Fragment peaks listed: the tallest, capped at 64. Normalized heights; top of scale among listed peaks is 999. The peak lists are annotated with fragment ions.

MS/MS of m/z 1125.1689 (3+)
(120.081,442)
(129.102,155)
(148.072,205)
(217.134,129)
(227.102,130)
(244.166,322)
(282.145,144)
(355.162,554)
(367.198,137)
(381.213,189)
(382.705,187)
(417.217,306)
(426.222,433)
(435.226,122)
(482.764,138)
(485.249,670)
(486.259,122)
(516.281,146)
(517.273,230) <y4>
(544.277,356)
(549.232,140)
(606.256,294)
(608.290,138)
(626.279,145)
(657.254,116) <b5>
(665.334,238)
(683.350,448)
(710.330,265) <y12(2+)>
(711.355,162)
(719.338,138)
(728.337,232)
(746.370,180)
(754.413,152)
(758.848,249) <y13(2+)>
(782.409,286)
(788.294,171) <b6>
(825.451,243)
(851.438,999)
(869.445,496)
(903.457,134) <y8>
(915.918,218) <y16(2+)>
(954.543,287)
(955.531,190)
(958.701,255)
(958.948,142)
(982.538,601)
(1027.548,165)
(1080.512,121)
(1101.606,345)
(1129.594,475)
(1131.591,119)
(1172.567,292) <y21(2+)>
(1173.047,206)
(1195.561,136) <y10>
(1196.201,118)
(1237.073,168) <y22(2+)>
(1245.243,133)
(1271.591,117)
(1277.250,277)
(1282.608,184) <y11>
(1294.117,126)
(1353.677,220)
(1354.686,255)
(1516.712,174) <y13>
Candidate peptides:
#1 [Acetyl]-MEPEQMLEGQTQVAENPHSEYGLTDNVER	probable, 90%
Formula: C140H217N39O54S2
Calculated monoisotopic mass: 3372.4874 Da
Error: -0.8 ppm
Share of listed intensity explained: 15%
Bonds covered: 11 of 28
Protein: Protein dpy-30 homolog (DPY30, Q9C005)
Organism: Homo sapiens
Order not shown by the fragments: M1-Q5, G9-V13, A14-N16, E20-Y21, G22-D25, N26-R29

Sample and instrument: In terms of species, the sample is from Homo sapiens. The sample: strain: HEK293T; material: cells; genotype: 3x-FLAG-viperin overexpression; treatment: anti-FLAG pull-down; extract: anti-FLAG immunoprecipitation. Digestion enzyme: trypsin. Fragmentation by HCD; spectra measured on Orbitrap Fusion.